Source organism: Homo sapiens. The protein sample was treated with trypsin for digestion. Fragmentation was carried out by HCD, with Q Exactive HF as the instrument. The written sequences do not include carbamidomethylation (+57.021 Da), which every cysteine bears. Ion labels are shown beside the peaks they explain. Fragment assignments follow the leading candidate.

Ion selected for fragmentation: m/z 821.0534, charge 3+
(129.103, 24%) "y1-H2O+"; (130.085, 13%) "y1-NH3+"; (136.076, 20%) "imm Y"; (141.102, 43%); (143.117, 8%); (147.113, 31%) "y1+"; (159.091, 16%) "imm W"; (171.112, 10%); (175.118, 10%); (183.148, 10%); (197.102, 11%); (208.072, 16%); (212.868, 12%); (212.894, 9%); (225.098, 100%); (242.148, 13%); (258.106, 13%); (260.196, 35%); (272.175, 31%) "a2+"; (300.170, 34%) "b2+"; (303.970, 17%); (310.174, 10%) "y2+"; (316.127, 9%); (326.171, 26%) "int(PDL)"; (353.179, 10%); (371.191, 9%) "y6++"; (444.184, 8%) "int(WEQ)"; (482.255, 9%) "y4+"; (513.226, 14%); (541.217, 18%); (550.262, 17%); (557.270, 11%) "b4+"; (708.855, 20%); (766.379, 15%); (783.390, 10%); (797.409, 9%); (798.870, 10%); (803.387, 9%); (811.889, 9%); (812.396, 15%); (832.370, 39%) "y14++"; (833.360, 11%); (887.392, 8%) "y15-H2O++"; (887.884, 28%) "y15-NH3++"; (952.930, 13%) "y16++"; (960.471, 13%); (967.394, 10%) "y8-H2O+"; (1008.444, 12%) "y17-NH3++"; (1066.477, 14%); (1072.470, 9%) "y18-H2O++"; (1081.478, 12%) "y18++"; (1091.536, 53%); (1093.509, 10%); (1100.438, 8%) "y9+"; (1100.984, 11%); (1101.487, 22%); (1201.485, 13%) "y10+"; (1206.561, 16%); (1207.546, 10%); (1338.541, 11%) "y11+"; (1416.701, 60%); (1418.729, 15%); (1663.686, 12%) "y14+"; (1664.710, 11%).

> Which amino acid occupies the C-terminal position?
Residue: lysine (K).

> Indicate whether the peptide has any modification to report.
Modified: yes (deamidation on N12).

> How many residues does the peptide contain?
The peptide is 20 residues long.

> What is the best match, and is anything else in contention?
* IWEQIQPDLHTN(deam)DECVATYK (prob. 0.90)

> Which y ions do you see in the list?
y1, y2, y4, y6, y9, y10, y11, y14, y16 and y18.

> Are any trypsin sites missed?
Missed sites: 0.

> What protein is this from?
Aminoacyl tRNA synthase complex-interacting multifunctional protein 1 (AIMP1, Q12904), residues 270 to 289.